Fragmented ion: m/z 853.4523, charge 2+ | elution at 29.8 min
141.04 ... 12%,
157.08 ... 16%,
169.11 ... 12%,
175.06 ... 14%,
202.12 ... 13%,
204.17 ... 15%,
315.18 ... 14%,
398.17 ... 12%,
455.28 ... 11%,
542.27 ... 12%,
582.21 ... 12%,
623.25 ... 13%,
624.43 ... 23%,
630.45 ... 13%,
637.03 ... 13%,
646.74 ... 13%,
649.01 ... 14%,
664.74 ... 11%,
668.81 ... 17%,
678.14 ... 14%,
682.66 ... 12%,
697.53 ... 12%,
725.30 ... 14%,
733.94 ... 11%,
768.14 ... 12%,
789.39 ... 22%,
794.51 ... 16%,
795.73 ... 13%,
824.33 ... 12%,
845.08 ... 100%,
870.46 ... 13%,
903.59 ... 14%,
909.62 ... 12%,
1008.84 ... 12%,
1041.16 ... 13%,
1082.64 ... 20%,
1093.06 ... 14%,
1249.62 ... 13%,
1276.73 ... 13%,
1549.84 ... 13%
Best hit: RPLEQPGLEQQPSAR
Match confidence: very likely
Runners-up: none close
Modified residues: none
Formula: C72H120N24O24
Calculated monoisotopic mass: 1704.8907 Da
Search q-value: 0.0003
Protein match: Vinexin (Sorbs3, Q9R1Z8)
Residues: 366-380
Species: Mus musculus
Residues whose order the peaks leave open: P2-Q5, P6-Q11, P12-A14
Explained peaks:
y1-H2O	157.08
y1	175.06
y3-H2O	315.18
b5	624.43
y10	1082.64
b11	1276.73
y14	1549.84

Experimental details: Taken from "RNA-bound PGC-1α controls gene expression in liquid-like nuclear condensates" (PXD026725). The sample was obtained from Mus musculus. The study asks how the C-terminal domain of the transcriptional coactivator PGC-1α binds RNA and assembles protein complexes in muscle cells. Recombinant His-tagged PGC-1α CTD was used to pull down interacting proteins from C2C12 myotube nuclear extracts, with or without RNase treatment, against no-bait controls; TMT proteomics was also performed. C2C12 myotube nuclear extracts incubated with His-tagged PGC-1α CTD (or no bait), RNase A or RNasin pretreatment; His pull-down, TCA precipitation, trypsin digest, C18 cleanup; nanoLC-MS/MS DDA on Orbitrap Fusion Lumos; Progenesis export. Protease for the digest: trypsin. Fragment m/z values are accurate only to about 0.5.